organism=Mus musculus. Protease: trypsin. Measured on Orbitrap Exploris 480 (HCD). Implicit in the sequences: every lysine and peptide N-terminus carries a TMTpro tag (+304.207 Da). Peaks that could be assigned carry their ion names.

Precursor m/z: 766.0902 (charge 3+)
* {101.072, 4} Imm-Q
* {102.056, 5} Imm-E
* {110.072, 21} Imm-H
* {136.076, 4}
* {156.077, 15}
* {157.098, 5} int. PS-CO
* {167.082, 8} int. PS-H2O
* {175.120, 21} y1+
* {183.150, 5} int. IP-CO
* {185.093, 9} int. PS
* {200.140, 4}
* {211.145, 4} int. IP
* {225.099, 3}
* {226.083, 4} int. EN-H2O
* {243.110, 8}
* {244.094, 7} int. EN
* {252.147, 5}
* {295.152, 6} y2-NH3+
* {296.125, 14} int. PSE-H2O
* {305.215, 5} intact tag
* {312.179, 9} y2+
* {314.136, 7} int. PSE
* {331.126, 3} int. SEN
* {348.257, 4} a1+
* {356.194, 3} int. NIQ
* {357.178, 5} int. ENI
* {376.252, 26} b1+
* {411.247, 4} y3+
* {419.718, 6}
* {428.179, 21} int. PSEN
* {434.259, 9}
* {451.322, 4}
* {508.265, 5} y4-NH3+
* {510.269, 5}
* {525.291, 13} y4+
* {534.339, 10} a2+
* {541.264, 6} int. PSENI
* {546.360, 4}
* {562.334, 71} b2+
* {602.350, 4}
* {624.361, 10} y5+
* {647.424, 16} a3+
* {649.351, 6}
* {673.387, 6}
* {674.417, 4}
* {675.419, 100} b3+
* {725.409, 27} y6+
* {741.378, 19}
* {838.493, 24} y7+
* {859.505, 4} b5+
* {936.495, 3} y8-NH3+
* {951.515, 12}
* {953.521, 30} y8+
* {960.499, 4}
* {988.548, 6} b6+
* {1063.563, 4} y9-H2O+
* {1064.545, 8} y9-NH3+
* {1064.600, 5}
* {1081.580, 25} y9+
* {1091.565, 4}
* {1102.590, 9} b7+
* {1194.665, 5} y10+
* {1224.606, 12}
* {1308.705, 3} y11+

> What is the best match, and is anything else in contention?
AWIPSENIQDITVNVHR - 0.99

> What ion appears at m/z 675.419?
m/z 675.419, ion b3+, the first 3 residues (AWI), charge 1+.

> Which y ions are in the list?
y1, y2, y3, y4, y5, y6, y7, y8, y9, y10 and y11.

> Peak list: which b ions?
b1, b2, b3, b5, b6 and b7.